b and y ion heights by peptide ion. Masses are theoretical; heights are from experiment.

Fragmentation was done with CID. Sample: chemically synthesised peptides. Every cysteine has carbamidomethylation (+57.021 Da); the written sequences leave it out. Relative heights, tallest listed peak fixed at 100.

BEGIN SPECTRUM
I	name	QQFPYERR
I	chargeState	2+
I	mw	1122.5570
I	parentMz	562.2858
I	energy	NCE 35
[175.119,33] <y1>
[257.124,11] <b2>
[312.167,2] <y4 2+>
[331.220,100] <y2>
[360.693,11] <y5 2+>
[404.193,17] <b3>
[434.227,38] <y6 2+>
[460.263,6] <y3>
[475.230,17] <b7 2+>
[498.257,25] <y7 2+>
[501.246,8] <b4>
[623.326,6] <y4>
[664.309,3] <b5>
[720.379,38] <y5>
[793.352,36] <b6>
[867.447,18] <y6>
[949.453,27] <b7>
[995.506,2] <y7>
END SPECTRUM

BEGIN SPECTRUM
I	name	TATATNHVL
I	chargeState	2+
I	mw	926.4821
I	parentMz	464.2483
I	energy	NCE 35
[132.102,1] <y1>
[173.092,33] <b2>
[231.170,4] <y2>
[274.140,10] <b3>
[292.164,1] <y5 2+>
[345.177,6] <b4>
[349.167,1] <b7 2+>
[368.229,4] <y3>
[378.206,38] <y7 2+>
[398.701,36] <b8 2+>
[413.725,4] <y8 2+>
[446.225,33] <b5>
[482.272,13] <y4>
[560.267,1] <b6>
[583.320,29] <y5>
[654.357,26] <y6>
[697.326,5] <b7>
[755.405,100] <y7>
[796.395,13] <b8>
[826.442,1] <y8>
END SPECTRUM

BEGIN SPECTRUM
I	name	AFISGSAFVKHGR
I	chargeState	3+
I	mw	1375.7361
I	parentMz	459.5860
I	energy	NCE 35
[175.119,1] <y1>
[185.103,1] <y3 2+>
[219.113,18] <b2>
[232.140,1] <y2>
[249.151,1] <y4 2+>
[298.685,1] <y5 2+>
[332.197,6] <b3>
[369.199,1] <y3>
[372.219,1] <y6 2+>
[407.738,1] <y7 2+>
[419.229,4] <b4>
[451.254,4] <y8 2+>
[476.250,1] <b5>
[479.764,10] <y9 2+>
[497.294,1] <y4>
[504.779,1] <b10 2+>
[523.281,38] <y10 2+>
[563.282,1] <b6>
[573.309,1] <b11 2+>
[579.823,100] <y11 2+>
[596.363,1] <y5>
[634.320,1] <b7>
[653.357,1] <y12 2+>
[743.431,1] <y6>
[781.388,1] <b8>
[814.468,1] <y7>
[880.456,1] <b9>
[901.500,1] <y8>
[958.522,1] <y9>
END SPECTRUM

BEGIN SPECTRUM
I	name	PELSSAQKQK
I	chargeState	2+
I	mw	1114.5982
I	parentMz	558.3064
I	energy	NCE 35
[227.103,25] <b2>
[275.171,3] <y2>
[340.187,4] <b3>
[345.201,2] <y6 2+>
[403.266,1] <y3>
[421.224,2] <b8 2+>
[427.219,11] <b4>
[445.259,17] <y8 2+>
[485.254,5] <b9 2+>
[509.780,8] <y9 2+>
[514.251,12] <b5>
[585.288,2] <b6>
[602.362,4] <y5>
[689.394,3] <y6>
[713.346,3] <b7>
[776.426,5] <y7>
[841.441,6] <b8>
[889.510,100] <y8>
[969.500,19] <b9>
[1018.553,1] <y9>
END SPECTRUM

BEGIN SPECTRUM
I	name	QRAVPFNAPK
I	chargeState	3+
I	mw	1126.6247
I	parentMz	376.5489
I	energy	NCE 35
[143.087,1] <b2 2+>
[147.113,1] <y1>
[158.105,1] <y3 2+>
[178.606,1] <b3 2+>
[215.126,2] <y4 2+>
[228.140,22] <b4 2+>
[244.166,2] <y2>
[276.666,16] <b5 2+>
[285.167,1] <b2>
[315.203,3] <y3>
[337.187,100] <y6 2+>
[350.200,11] <b6 2+>
[356.204,10] <b3>
[386.721,1] <y7 2+>
[407.222,5] <b7 2+>
[422.240,1] <y8 2+>
[429.246,15] <y4>
[442.741,2] <b8 2+>
[455.272,51] <b4>
[491.267,1] <b9 2+>
[500.290,1] <y9 2+>
[552.325,1] <b5>
[576.314,8] <y5>
[673.367,25] <y6>
[699.394,1] <b6>
[772.435,1] <y7>
[813.437,1] <b7>
[843.472,1] <y8>
[884.474,1] <b8>
END SPECTRUM